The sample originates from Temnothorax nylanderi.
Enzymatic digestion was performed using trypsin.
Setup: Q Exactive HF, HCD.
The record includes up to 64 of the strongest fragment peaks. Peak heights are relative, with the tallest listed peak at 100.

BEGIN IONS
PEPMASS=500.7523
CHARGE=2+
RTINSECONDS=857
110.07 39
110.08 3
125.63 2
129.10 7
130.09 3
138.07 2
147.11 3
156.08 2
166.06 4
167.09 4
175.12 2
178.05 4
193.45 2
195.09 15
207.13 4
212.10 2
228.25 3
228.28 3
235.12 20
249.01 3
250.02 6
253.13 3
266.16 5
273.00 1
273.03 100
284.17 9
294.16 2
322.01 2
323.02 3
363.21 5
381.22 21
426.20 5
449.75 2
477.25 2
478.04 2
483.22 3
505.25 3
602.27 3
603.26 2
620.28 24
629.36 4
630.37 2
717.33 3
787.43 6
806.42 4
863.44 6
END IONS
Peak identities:
147.11 → y(1)
284.17 → y(2)
381.22 → y(3)
806.42 → y(7)
863.44 → y(8)
195.09 → b(2)
505.25 → b(5)
253.13 → b(5)^2
620.28 → b(6)
717.33 → b(7)
129.10 → y(1)-18
130.09 → y(1)-17
266.16 → y(2)-18
363.21 → y(3)-18
602.27 → b(6)-18
167.09 → a(2)
477.25 → a(5)
426.20 → PNVD internal
110.07 → imm. H
Assignment: HGPNVDPHK (firm, 99%)
Modified residues: none | Calculated monoisotopic mass: 999.4886 Da | Precursor error: +1.4 ppm | Matched intensity: 46% | Cleavages seen: 6 of 8 | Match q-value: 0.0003